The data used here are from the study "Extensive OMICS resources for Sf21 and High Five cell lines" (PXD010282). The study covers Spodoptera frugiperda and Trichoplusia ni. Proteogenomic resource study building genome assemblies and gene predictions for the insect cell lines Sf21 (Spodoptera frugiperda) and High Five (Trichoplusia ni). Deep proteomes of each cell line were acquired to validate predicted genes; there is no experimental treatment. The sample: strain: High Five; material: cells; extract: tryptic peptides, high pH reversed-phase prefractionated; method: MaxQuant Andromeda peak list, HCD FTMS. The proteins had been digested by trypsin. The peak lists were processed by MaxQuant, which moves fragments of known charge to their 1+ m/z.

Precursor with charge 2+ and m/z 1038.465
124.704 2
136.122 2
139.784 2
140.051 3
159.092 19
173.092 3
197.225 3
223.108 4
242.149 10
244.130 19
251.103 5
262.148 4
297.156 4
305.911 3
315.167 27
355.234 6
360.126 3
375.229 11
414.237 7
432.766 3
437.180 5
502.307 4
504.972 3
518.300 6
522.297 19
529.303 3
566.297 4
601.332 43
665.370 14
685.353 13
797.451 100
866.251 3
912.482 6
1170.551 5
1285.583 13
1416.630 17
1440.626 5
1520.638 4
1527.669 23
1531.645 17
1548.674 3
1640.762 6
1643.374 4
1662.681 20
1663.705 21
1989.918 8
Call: TAAAVMDMDEEDPVPEISR [99%]
Modified residues: none
Formula: C85H138N22O34S2
Monoisotopic mass: 2074.9187 Da
Backbone bonds with an ion: 13 of 18
Cleavage: one end was not made by the enzyme
Residues whose order the peaks leave open: T1-A2, P13-V14, P15-E16, S18-R19
Fragment ions:
b2: 173.092
internal-AAV: 242.149
b3: 244.130
y2: 262.148
b4-H2O: 297.156
b4: 315.167
y3: 375.229
b5: 414.237
y5: 601.332
y7: 797.451
y8: 912.482
y10: 1170.551
y11: 1285.583
y12: 1416.630
y13: 1531.645
y14: 1662.681